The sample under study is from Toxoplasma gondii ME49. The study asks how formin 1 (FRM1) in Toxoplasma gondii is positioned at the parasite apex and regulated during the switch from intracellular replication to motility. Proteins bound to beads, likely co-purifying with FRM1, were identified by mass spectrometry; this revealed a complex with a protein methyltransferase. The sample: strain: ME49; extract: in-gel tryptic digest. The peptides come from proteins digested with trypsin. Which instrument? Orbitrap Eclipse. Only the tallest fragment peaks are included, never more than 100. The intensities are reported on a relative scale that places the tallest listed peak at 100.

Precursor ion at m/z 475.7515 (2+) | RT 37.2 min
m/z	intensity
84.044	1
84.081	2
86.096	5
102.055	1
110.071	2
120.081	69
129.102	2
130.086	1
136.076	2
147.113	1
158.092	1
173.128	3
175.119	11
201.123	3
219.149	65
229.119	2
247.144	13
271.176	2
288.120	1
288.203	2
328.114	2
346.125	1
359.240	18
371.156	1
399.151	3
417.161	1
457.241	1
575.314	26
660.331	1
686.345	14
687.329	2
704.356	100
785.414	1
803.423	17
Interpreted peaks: 175.119 (y1 +R) | 288.203 (y2 +L) | 359.240 (y3 +A) | 575.314 (y5 +TD) | 704.356 (y6 +E) | 803.423 (y7 +V) | 247.144 (b2 +FV) | 158.092 (y1-NH3) | 271.176 (y2-NH3) | 457.241 (y4-NH3) | 686.345 (y6-H2O) | 687.329 (y6-NH3) | 785.414 (y7-H2O) | 219.149 (a2) | 201.123 (internal VE-CO) | 229.119 (internal VE) | 288.120 (internal TDA) | 328.114 (internal ETD-H2O) | 346.125 (internal ETD) | 417.161 (internal ETDA) | 84.044 (imm(E-H2O)) | 86.096 (imm(L/I)) | 102.055 (imm(E)) | 120.081 (imm(F))
Top hit: FVETDALR, probability 99%
Modified residues: none
Formula: C42H67N11O14
Theoretical neutral mass: 949.4869 Da
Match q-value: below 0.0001
Taxon: Toxoplasma gondii
Precursor neutral mass: 949.488 Da
Residues whose order the peaks leave open: T4-D5